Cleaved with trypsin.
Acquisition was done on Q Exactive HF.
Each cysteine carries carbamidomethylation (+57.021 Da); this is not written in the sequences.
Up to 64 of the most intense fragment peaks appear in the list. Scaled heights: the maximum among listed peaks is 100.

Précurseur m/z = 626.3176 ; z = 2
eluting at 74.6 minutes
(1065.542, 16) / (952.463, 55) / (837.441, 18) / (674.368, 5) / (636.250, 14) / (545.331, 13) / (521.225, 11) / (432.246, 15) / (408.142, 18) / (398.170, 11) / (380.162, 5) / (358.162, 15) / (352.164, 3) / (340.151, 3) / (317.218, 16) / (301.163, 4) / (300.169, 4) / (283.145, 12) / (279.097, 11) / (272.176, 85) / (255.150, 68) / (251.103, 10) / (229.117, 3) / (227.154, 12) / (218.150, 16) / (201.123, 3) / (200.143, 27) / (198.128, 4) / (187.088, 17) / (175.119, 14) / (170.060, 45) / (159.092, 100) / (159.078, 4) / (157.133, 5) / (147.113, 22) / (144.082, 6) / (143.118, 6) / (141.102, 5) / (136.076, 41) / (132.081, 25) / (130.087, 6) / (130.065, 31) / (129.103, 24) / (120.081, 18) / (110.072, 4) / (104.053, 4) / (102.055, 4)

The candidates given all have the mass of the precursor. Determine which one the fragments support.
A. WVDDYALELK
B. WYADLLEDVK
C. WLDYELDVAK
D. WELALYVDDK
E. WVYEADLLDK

Answer C: WLDYELDVAK. For the b and y ions, the match counts are 2 for A, 2 for B, 10 for C, 2 for D and 3 for E.

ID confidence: almost certain
Peaks accounted for: E immonium at 102.055, y1-H2O at 129.103, y1-NH3 at 130.087, Y immonium at 136.076, y1 at 147.113, W immonium at 159.092, y2-NH3 at 201.123, y2 at 218.150, internal LD at 229.117, internal DY-CO at 251.103, a2 at 272.176, internal DY at 279.097, b2 at 300.169, y3 at 317.218, internal ELD-H2O at 340.151, internal ELD at 358.162, internal DYE at 408.142, y4 at 432.246, internal LDYE at 521.225, y5 at 545.331, y6 at 674.368, y7 at 837.441, y8 at 952.463, y9 at 1065.542